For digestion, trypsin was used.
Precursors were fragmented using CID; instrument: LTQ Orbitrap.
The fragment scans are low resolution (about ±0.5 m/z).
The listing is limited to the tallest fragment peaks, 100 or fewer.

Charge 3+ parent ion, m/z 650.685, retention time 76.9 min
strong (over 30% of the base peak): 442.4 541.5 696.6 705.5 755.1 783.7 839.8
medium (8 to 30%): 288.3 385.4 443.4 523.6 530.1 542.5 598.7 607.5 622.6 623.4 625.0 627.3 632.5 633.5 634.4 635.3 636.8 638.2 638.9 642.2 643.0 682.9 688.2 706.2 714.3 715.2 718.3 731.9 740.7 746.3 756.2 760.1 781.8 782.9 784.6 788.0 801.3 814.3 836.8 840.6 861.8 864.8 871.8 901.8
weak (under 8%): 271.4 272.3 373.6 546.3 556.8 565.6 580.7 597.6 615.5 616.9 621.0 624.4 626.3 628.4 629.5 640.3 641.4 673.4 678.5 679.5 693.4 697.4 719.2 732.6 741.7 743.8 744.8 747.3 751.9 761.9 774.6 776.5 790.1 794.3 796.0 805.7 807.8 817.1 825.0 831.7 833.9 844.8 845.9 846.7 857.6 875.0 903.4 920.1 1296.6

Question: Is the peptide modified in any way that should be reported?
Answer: No reportable modification.

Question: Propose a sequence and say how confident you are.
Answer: FIGFTLGQDTDTLVGLPR
Certainty: 99%

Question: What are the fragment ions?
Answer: 385.4 (y3), 442.4 (y4), 443.4 (y4 M+1), 541.5 (y5), 542.5 (y5 M+1), 598.7 (b11^2), 636.8 (y12^2), 679.5 (b6), 696.6 (b13-H2O^2), 705.5 (b13^2), 743.8 (y14^2), 755.1 (b14^2), 783.7 (b15^2), 817.1 (y15^2), 839.8 (b16^2), 1296.6 (b12)